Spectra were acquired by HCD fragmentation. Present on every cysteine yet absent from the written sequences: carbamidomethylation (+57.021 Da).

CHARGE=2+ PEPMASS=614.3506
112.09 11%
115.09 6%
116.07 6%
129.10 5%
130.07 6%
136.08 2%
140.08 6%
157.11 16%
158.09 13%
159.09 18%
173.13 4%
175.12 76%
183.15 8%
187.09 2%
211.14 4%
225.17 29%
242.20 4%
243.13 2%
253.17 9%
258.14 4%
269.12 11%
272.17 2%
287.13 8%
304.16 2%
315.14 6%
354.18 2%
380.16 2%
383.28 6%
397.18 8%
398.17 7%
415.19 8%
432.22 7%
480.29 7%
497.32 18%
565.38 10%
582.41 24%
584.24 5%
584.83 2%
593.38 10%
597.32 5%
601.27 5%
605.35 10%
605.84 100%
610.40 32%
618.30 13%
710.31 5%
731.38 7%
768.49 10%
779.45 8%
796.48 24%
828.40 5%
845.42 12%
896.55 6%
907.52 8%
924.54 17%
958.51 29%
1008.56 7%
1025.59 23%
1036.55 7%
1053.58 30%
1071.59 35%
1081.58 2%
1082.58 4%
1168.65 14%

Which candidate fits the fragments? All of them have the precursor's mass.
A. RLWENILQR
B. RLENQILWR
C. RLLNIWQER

Candidate C: RLLNIWQER. Matched b and y fragment ions: 4 for A, 4 for B and 14 for C.

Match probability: 99%
Ions assigned: Imm-R-NH3 112.09 | y1-H2O 157.11 | y1-NH3 158.09 | Imm-W 159.09 | y1 175.12 | a2 242.20 | b2-NH3 253.17 | y2-NH3 287.13 | y2 304.16 | int. WQ 315.14 | b3 383.28 | y3-NH3 415.19 | y3 432.22 | b4-NH3 480.29 | b4 497.32 | a5 582.41 | b5-NH3 593.38 | y4-NH3 601.27 | parent-H2O 2+ 605.35 | parent-NH3 2+ 605.84 | b5 610.40 | y4 618.30 | y5 731.38 | a6 768.49 | b6-NH3 779.45 | b6 796.48 | y6-NH3 828.40 | y6 845.42 | a7 896.55 | b7-NH3 907.52 | b7 924.54 | y7 958.51 | a8 1025.59 | b8-NH3 1036.55 | b8 1053.58 | y8 1071.59